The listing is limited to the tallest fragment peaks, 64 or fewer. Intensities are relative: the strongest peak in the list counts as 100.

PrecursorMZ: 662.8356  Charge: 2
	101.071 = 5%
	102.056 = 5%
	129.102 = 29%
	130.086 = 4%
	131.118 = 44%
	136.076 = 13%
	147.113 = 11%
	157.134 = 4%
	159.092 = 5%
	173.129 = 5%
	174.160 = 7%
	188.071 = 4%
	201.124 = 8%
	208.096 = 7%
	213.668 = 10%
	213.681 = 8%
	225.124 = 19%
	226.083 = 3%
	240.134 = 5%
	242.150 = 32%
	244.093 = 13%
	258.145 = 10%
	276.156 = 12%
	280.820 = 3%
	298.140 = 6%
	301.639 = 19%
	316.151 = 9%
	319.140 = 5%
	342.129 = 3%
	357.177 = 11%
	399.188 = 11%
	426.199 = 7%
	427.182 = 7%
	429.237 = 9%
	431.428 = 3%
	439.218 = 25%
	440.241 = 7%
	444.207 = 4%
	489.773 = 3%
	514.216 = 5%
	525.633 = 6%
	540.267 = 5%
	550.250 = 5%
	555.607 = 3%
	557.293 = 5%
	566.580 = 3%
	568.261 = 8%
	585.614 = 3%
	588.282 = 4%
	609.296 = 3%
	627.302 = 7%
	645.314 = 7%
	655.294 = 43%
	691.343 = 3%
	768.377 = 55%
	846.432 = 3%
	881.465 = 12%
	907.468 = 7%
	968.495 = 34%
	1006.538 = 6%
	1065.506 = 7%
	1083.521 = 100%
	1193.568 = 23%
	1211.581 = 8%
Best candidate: IQDSILSEYEK
P(correct): 0.99
Elemental formula: C58H93N13O22; Monoisotopic mass: 1323.6558 Da; Intensity explained: 73%; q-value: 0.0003; Measured neutral mass: 1323.657 Da
Fragment assignments: {"101.071": "imm(Q)", "102.056": "imm(E)", "129.102": "y1-H2O+", "130.086": "y1-NH3+", "136.076": "imm(Y)", "147.113": "y1+", "173.129": "int SI-CO", "201.124": "int SI", "225.124": "b2-NH3+", "242.150": "b2+", "244.093": "int QD", "258.145": "y2-H2O+", "276.156": "y2+", "298.140": "int DSI-H2O", "316.151": "int DSI", "357.177": "b3+", "426.199": "b4-H2O+", "427.182": "b4-NH3+", "429.237": "int DSIL", "439.218": "y3+", "444.207": "b4+", "540.267": "b5-NH3+", "550.250": "y4-H2O+", "557.293": "b5+", "568.261": "y4+", "655.294": "y5+", "768.377": "y6+", "881.465": "y7+", "968.495": "y8+", "1065.506": "y9-H2O+", "1083.521": "y9+", "1193.568": "y10-H2O+", "1211.581": "y10+"}

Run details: The protein sample was treated with trypsin for digestion. The mass spectrometer used for acquisition was Q Exactive HF-X. Note that fragments of known charge are reported as if singly charged.